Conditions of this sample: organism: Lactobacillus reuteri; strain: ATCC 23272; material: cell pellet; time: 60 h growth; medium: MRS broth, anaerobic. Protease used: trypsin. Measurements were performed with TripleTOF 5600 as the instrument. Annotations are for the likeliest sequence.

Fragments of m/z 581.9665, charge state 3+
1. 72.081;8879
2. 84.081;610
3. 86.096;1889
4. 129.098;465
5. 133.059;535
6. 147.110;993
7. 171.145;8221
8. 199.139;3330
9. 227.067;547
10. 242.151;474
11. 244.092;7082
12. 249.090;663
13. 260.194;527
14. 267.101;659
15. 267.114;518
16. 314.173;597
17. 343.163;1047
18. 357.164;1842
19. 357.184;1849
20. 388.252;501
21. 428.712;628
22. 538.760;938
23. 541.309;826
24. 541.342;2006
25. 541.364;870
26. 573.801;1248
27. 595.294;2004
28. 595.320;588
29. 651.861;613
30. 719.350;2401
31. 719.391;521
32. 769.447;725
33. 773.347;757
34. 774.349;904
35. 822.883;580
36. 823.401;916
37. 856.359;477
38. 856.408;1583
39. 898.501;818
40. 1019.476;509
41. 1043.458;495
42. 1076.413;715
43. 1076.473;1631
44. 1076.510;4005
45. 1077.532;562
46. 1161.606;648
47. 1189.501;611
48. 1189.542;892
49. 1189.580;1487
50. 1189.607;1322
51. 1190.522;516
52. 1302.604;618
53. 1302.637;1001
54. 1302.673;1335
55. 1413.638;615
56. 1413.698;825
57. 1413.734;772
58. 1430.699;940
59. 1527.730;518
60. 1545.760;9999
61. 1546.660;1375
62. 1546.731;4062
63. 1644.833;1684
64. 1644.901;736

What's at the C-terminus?
Lysine, written K.

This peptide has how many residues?
It contains 15 residues.

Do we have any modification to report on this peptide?
None.

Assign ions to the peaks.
{"imm. V": 72.081, "imm. K-NH3": 84.081, "imm. L/I": 86.096, "y1": 147.110, "a2": 171.145, "b2": 199.139, "int(QI)": 242.151, "int(DQ)": 244.092, "y2": 260.194, "b3": 314.173, "int(VDQ)": 343.163, "y3": 388.252, "y7²⁺": 428.712, "y9²⁺": 538.760, "y10²⁺": 595.294, "y11²⁺": 651.861, "y6": 719.350, "y14²⁺": 822.883, "y7": 856.408, "y8": 1019.476, "y9": 1076.510, "y10": 1189.580, "y11": 1302.673, "y12-NH3": 1413.698, "y12": 1430.699, "y13-H2O": 1527.730, "y13": 1545.760, "y14": 1644.833}

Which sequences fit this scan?
VVDQIIGYHSEDQLK, probability 0.99

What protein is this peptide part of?
Thioredoxin (Lreu_0539, A5VIY3, Limosilactobacillus reuteri), residues 82 to 96.

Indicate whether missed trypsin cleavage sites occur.
No, none.

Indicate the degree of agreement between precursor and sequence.
The m/z should be 581.9686 in theory, so the error is -3.6 ppm.

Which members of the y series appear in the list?
y1, y2, y3, y6, y7, y8, y9, y10, y11, y12, y13 and y14.